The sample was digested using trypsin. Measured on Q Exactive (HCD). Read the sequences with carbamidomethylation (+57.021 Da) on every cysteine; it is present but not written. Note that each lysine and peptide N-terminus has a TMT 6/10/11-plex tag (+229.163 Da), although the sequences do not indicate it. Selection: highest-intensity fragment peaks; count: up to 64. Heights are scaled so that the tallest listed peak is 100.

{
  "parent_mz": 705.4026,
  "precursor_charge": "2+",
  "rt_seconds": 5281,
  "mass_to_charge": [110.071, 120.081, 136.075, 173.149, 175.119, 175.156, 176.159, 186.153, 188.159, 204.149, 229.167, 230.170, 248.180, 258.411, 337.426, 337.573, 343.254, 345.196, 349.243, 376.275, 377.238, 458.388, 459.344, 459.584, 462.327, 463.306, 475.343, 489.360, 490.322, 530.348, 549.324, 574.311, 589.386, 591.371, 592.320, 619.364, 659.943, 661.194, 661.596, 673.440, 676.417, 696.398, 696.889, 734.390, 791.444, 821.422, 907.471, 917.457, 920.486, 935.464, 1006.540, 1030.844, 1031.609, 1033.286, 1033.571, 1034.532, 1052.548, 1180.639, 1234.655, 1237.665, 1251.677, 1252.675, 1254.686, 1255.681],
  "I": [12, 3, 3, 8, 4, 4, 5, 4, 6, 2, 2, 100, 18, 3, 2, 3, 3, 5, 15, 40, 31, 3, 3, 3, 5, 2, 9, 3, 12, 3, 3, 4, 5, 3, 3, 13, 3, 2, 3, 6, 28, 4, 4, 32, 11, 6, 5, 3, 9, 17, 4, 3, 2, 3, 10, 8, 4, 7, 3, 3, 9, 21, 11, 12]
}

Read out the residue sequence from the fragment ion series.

Precursor: m/z 705.4026; charge: 2+; neutral mass: 1408.791 Da.

Series: y; read from: C-terminus; start: water plus a proton (19.018):
y1 376.275: +357.257 = K(+229.16)
y2 475.343: +99.068 = V
y3 589.386: +114.043 = N
y4 676.417: +87.031 = S
y5 791.444: +115.027 = D
y6 920.486: +129.042 = E
y7 1033.571: +113.085 = L/I
Delta (MH+ - last y): 376.23 = F with the terminal +229.16

Reading the b ions from the N-terminus, with a proton (1.007) as the start:
b1 377.238: +376.231 = F with the terminal +229.16
b2 490.322: +113.084 = L/I
b3 619.364: +129.042 = E
b4 734.390: +115.026 = D
b5 821.422: +87.032 = S
b6 935.464: +114.042 = N
b7 1034.532: +99.068 = V
Last b -> MH+ - H2O (whole peptide): 357.26 = K(+229.16)

The spectrum is assigned to FLEDSNVK, calculated mass 1408.797 Da. Caveat: nothing in these steps tells L from I.

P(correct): 0.99
Fragment ions:
120.081 → imm(F)
230.170 → tag ion
349.243 → a1
376.275 → y1
377.238 → b1
462.327 → a2
475.343 → y2
490.322 → b2
589.386 → y3
591.371 → a3
619.364 → b3
676.417 → y4
696.398 → prec-H2O++
696.889 → prec-NH3++
734.390 → b4
791.444 → y5
821.422 → b5
907.471 → a6
917.457 → b6-H2O
920.486 → y6
935.464 → b6
1006.540 → a7
1033.571 → y7
1034.532 → b7